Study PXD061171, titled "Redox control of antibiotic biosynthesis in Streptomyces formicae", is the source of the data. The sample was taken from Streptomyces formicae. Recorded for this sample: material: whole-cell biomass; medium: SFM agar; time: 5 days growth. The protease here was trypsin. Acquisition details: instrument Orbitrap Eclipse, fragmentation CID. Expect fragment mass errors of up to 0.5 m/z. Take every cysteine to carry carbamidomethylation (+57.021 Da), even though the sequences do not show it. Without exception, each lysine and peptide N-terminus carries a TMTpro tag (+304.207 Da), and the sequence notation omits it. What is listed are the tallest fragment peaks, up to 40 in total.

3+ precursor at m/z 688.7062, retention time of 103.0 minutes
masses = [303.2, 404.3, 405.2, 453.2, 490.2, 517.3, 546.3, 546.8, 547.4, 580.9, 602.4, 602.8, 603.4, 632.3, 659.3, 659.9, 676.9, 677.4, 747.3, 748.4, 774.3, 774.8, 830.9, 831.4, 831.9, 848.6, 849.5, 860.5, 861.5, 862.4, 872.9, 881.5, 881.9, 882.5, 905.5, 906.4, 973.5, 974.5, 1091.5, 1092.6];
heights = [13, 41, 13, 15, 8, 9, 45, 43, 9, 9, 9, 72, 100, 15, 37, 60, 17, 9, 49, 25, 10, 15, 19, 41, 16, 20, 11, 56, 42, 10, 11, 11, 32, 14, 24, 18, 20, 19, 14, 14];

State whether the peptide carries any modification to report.
No, there is none to report.

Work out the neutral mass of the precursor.
Neutral mass = 3 × (m/z − 1.00728) = 2063.097 Da.

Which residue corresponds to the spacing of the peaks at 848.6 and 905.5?
The difference is 56.9, which corresponds to glycine (G), residue mass 57.0.

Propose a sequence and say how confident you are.
GQSTGLGWLLDDLTQR
Reliability: 99%

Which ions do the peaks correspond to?
mz,ion
303.2,y2
404.3,y3
517.3,y4
632.3,y5
747.3,y6
860.5,y7
973.5,y8
490.2,b2
848.6,b6
905.5,b7
453.2,b7(2+)
1091.5,b8
546.3,b8(2+)
602.8,b9(2+)
659.3,b10(2+)
774.8,b12(2+)
830.9,b13(2+)
881.9,b14(2+)
405.2,y3+i
748.4,y6+i
849.5,b6+i

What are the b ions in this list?
b2, b6, b7, b8, b9, b10, b12, b13 and b14.

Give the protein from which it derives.
Roadblock/LAMTOR2 domain-containing protein (KY5_0534c, A0A291Q1T4), residues 2 to 17.